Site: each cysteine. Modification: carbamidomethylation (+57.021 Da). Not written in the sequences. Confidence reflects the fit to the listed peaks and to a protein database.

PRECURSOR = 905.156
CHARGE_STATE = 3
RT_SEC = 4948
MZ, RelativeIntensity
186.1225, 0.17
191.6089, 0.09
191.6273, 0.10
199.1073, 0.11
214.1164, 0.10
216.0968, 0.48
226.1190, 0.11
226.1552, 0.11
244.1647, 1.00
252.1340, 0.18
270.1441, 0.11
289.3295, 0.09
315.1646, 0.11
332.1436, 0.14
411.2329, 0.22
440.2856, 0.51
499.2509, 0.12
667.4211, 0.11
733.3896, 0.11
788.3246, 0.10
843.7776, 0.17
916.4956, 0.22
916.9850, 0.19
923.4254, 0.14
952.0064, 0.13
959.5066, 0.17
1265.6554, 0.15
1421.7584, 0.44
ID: ALPTATQQAPQGKPEATDIQQVPVPK
How sure: tentative
Peak assignments: 244.16 (y2), 440.29 (y4), 1421.76 (y13), 916.50 (y17²⁺), 952.01 (y18²⁺), 843.78 (y24³⁺), 226.16 (y2-H2O), 186.12 (int GK), 199.11 (int PT), 226.12 (int PQ), 252.13 (int PTA-H2O), 270.14 (int PTA), 411.23 (int PQGK), 499.25 (int PTATQ)

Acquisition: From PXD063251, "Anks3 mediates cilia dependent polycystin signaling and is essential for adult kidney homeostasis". The sample is from Mus musculus. Conditions of this sample: strain: Pkd1 flox/flox; Pax8rtTA; TetOCre; material: primary kidney cell culture; extract: anti-Anks3 immunoprecipitate, 75 kDa gel band. Digestion protease: trypsin. The mass spectrometer was Q Exactive Plus.